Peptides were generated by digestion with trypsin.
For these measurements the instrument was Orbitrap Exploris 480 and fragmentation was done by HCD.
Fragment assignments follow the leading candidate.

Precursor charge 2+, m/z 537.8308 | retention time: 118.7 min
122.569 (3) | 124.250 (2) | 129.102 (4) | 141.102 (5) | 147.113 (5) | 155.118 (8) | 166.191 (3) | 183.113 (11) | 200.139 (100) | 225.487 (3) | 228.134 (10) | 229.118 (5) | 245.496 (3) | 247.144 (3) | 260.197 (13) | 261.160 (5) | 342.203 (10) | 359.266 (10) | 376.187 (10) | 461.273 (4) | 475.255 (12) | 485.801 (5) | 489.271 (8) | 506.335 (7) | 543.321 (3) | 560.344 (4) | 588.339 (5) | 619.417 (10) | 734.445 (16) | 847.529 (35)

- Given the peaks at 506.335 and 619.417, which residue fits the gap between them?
  The gap comes to 113.082. The residue that fits is leucine or isoleucine (L/I), residue mass 113.084.

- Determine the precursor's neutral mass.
  M = (m/z − 1.00728) × 2 = 1073.647 Da.

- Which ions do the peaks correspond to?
  y1 (147.11) | y2 (260.20) | y3 (359.27) | y4 (506.34) | y5 (619.42) | y6 (734.45) | y7 (847.53) | b2 (228.13) | y1-H2O (129.10) | a2 (200.14) | int LD (229.12) | int FV (247.14) | int LF (261.16) | int ILD (342.20) | int DLF (376.19) | int DLFV (475.26) | int LDLF (489.27)

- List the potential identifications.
  NILDLFVLK (firm, 99%)